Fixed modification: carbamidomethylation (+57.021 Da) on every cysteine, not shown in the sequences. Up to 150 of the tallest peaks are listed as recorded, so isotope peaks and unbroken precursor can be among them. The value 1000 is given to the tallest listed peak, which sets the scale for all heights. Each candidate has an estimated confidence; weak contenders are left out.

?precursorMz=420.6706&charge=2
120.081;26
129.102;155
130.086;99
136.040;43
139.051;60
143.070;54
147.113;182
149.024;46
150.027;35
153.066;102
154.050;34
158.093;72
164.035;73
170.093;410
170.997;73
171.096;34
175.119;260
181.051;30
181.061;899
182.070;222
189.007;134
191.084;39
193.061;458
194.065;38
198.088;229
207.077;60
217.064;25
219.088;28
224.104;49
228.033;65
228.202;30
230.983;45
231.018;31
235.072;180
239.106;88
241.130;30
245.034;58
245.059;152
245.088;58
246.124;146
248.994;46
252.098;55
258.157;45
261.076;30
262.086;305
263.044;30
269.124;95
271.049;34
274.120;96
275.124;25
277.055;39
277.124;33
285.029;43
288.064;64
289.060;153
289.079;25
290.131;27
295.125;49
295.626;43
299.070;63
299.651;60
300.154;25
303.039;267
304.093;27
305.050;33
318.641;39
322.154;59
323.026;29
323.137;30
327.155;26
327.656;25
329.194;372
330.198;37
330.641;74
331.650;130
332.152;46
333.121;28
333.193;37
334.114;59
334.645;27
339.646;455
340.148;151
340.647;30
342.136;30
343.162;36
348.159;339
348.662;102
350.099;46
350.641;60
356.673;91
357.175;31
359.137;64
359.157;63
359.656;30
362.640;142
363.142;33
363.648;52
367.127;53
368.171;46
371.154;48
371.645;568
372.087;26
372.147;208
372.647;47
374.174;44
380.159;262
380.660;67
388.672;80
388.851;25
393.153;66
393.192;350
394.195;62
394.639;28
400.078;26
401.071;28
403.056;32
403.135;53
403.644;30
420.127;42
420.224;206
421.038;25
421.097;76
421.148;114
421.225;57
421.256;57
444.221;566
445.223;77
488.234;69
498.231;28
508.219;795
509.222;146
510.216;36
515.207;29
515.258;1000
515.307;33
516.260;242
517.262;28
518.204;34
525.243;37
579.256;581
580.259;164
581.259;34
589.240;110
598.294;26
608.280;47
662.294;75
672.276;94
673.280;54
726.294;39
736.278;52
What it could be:
  NM[Oxidation]ADAM[Oxidation]R (confidence 99%)
Modified residues: oxidation on M2 and oxidation on M6 | Formula: C30H53N11O13S2 | Calculated monoisotopic mass: 839.3266 Da | From protein: ATP-citrate synthase (ACLY, P53396) | Measured neutral mass: 839.327 Da
Peaks accounted for: 158.093 -> y1-17 | 175.119 -> y1 | 198.088 -> b2-64 | 245.059 -> b2-17 | 258.157 -> y2-64 | 262.086 -> b2 | 269.124 -> b3-64 | 290.131 -> y5(2+) | 322.154 -> y2 | 329.194 -> y3-64 | 330.198 -> y3-64 iso1 | 331.650 -> y6-64(2+) | 332.152 -> y6-64(2+) iso1 | 333.121 -> b3 | 363.648 -> y6(2+) | 388.672 -> parent-64(2+) | 393.192 -> y3 | 394.195 -> y3 iso1 | 444.221 -> y4-64 | 445.223 -> y4-64 iso1 | 508.219 -> y4 | 509.222 -> y4 iso1 | 515.258 -> y5-64 | 516.260 -> y5-64 iso1 | 517.262 -> y5-64 iso2 | 579.256 -> y5 | 580.259 -> y5 iso1 | 581.259 -> y5 iso2 | 662.294 -> y6-64 | 726.294 -> y6

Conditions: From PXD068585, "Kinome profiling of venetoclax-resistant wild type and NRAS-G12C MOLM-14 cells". Organism of origin: Homo sapiens. Sample conditions: strain: MOLM-14; material: cells; genotype: NRAS G12C; extract: multiplexed kinase inhibitor bead enrichment. Proteolysis was carried out with trypsin. Precursors were fragmented using HCD; instrument: Q Exactive HF.